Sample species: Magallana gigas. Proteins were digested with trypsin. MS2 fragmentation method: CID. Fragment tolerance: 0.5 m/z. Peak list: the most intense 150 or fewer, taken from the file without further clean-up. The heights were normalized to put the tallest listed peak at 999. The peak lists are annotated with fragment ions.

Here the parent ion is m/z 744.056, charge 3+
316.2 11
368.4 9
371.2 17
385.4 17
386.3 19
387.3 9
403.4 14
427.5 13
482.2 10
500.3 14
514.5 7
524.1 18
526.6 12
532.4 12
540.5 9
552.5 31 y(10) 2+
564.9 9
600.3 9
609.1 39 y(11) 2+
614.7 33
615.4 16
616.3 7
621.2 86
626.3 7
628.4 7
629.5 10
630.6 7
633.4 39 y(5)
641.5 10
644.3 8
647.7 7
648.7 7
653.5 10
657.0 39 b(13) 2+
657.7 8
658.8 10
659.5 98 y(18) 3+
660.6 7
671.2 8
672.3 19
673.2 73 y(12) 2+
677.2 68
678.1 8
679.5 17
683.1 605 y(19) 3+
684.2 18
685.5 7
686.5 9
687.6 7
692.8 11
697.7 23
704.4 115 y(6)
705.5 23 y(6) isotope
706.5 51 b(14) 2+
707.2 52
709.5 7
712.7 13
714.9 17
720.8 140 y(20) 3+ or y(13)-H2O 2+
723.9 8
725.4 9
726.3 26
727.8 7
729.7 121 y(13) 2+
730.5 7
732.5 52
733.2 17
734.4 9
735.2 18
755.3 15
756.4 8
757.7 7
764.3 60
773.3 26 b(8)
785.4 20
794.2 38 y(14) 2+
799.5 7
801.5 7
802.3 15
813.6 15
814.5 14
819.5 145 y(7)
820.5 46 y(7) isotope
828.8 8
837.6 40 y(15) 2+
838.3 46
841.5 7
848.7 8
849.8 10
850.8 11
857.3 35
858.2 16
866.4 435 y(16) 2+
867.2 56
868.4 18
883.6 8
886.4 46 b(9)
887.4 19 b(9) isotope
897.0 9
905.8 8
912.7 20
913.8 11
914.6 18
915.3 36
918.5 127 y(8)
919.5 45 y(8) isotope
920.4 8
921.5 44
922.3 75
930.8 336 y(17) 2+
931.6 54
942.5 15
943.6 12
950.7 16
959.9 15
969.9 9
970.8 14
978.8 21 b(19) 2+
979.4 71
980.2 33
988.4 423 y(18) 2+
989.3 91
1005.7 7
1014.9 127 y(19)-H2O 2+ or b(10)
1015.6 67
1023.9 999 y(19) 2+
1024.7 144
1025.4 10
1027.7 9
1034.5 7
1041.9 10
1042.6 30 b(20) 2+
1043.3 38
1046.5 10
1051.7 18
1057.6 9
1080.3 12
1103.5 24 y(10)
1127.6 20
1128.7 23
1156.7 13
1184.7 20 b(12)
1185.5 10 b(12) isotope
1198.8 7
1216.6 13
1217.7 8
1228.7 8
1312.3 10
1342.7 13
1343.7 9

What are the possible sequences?
1. ALADEGSEIKLGKVDATEQQK | 99%

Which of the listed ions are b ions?
b8, b9, b12, b13, b14, b19 and b20.

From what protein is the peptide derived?
Protein disulfide-isomerase (CGI_10026048, K1Q6X5), residues 67 to 87; number of other genes with the same peptide: 7.

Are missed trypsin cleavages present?
The peptide has 2, after K10 and K13.